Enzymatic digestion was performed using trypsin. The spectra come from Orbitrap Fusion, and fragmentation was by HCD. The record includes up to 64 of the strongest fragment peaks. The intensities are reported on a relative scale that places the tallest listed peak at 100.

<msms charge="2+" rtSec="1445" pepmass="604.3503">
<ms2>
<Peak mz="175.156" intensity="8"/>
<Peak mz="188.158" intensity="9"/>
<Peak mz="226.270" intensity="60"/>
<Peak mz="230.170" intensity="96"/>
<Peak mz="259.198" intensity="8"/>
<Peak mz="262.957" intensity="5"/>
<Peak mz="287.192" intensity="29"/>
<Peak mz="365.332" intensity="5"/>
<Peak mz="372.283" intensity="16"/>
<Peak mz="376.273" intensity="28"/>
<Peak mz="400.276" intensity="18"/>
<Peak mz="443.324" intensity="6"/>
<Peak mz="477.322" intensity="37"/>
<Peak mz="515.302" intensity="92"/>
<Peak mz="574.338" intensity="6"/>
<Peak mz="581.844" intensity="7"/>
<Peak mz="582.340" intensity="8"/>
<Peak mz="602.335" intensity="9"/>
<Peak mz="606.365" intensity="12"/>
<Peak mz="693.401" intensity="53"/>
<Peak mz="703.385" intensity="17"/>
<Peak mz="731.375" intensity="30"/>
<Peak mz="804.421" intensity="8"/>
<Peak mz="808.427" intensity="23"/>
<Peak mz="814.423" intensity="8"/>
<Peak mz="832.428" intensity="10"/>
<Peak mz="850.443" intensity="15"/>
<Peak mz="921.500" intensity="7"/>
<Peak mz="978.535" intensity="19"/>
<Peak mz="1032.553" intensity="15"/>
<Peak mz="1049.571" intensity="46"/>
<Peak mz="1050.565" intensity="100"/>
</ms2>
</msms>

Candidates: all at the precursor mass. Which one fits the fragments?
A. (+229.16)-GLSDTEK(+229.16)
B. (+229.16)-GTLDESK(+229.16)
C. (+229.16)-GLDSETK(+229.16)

C - (+229.16)-GLDSETK(+229.16). Matched b and y fragment ions: 9 for A, 4 for B and 12 for C.

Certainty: confident, 99%
Interpreted peaks: {"230.170": "whole tag", "259.198": "a1", "287.192": "b1", "372.283": "a2", "376.273": "y1", "400.276": "b2", "477.322": "y2", "515.302": "b3", "574.338": "a4", "602.335": "b4", "606.365": "y3", "693.401": "y4", "703.385": "a5", "731.375": "b5", "808.427": "y5", "814.423": "b6-H2O", "832.428": "b6", "921.500": "y6"}